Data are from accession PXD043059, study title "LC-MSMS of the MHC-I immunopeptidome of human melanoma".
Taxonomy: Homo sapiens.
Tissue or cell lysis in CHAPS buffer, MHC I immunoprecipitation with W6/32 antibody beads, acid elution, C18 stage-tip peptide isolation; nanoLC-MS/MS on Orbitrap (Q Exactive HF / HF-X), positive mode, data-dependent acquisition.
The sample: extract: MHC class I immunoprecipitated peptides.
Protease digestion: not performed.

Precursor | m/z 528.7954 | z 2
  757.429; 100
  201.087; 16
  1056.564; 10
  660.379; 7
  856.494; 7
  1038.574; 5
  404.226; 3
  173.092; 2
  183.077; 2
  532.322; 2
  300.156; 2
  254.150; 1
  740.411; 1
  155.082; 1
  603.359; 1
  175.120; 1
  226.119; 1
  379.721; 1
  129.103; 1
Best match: EAVPGAKGATR
How sure: 99%
Alternatives: none close
Elemental formula: C44H77N15O15
Explained intensity: 89%
Bonds covered: 7 of 10
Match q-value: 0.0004
Protein match: SHC-transforming protein 1 (SHC1, P29353)
Residues: 197-207
Protein's organism: Homo sapiens
Precursor neutral mass: 1055.576 Da
Stretches of unproven order: E1-A2, G8-T10
Annotation: internal PG = 155.08; a2 = 173.09; y1 = 175.12; b2-H2O = 183.08; b2 = 201.09; internal PGA = 226.12; internal VPG = 254.15; b3 = 300.16; y4 = 404.23; y5 = 532.32; y6 = 603.36; y7 = 660.38; y8-NH3 = 740.41; y8 = 757.43; y9 = 856.49